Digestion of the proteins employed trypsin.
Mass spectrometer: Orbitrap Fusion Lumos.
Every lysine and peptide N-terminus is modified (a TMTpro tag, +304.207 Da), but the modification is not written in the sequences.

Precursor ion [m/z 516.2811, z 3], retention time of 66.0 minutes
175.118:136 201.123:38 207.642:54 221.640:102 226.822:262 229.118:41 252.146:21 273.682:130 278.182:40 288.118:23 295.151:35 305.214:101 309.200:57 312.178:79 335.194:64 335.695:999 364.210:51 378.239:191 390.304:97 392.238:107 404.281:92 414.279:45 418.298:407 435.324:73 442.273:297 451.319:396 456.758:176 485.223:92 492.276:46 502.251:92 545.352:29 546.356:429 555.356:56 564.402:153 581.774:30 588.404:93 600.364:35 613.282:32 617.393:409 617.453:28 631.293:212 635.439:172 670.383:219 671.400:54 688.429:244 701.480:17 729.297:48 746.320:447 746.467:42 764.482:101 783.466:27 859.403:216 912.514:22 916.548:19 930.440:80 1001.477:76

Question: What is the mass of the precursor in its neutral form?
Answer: Multiplying (m/z − 1.00728) by 3 gives a neutral mass of 1545.821 Da.

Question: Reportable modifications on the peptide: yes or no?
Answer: Modified: yes (oxidation to kynurenine on W8).

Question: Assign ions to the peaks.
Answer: 746.320 y5, 546.356 b2, 617.393 b3, 418.298 b1, 688.429 b4, 859.403 y6, 631.293 y4, 175.118 y1, 305.214 intact tag, 390.304 a1, 485.223 y3-NH3, 502.251 y3, 930.440 y7, 312.178 y2, 1001.477 y8, 671.400 b4-NH3, 729.297 y5-NH3, 229.118 LD internal, 201.123 LD-CO internal, 295.151 y2-NH3, 600.364 b3-NH3, 613.282 y4-H2O, 916.548 b6

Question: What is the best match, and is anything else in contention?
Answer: IQAALDEW[Trp->Kynurenin]HR
Confidence: very likely